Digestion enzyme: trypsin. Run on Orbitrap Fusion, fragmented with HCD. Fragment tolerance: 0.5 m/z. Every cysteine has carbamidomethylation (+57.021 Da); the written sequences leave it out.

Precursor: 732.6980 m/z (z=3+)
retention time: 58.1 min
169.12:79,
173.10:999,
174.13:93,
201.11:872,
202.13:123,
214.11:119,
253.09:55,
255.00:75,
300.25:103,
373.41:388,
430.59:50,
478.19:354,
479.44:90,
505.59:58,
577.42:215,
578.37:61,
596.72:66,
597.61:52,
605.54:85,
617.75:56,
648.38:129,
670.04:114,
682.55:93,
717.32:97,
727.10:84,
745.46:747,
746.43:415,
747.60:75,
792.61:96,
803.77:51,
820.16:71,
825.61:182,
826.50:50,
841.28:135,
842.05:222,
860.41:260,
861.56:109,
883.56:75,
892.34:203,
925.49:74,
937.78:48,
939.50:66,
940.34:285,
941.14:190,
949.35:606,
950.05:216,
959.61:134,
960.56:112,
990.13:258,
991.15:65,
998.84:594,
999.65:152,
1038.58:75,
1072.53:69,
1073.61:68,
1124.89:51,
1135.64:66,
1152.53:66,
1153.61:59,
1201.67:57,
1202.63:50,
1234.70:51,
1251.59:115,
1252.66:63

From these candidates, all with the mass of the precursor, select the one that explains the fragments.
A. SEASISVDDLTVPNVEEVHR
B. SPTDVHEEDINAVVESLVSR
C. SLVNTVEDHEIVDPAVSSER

Choice C, SLVNTVEDHEIVDPAVSSER.

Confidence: 0.99
Peak assignments:
173.10 → a2
201.11 → b2
300.25 → b3
373.41 → y7++
478.19 → y4
577.42 → y5
578.37 → y5 M+1
648.38 → y6
670.04 → y12++
717.32 → b13-H2O++
745.46 → y7
746.43 → y7 M+1
841.28 → y15++ or b8-NH3
860.41 → y8
861.56 → y8 M+1
892.34 → y16++
940.34 → y17-H2O++ or y17-NH3++
949.35 → y17++
959.61 → y9
998.84 → y18++
1072.53 → y10
1201.67 → y11
1202.63 → y11 M+1